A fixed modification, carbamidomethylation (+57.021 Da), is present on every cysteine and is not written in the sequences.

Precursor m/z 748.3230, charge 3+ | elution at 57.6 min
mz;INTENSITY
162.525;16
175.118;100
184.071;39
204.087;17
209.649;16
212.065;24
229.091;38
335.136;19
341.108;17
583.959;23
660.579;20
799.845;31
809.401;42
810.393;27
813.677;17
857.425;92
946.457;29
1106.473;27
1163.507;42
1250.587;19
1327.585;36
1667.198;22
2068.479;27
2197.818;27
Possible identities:
1. NNTDSLGNTYGCHENFLMR - 90%
Chemical formula: C92H139N29O33S2; Error: -2.7 ppm; Intensity explained: 43%; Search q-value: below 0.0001; Protein match: Pup--protein ligase (pafA, A0A0K2GG80); Protein positions: 111-129; Order taken from the database: T3-L6, G7-Y10, E14-M18
Fragment annotation:
175.118	y1
212.065	b2-NH3
229.091	b2
799.845	y13++
809.401	y6
946.457	y7
1106.473	y8
1163.507	y9

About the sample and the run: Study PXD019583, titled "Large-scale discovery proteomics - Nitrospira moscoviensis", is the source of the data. The biological material was derived from Nitrospira moscoviensis. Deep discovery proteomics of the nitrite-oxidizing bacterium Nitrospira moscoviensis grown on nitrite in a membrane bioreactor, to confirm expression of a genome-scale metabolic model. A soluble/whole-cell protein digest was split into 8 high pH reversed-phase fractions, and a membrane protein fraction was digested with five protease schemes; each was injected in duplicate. Experimental condition: run type: fraction series; strain: M-1; genome: NZ_CP011801.1; material: cells; medium: NOB mineral salts medium with nitrite; setting: membrane bioreactor, steady state; extract: soluble protein fraction, high pH reversed-phase fractionated; fraction: high pH fraction 8. Enzymatic digestion was performed using trypsin. The measurements were made on Q Exactive.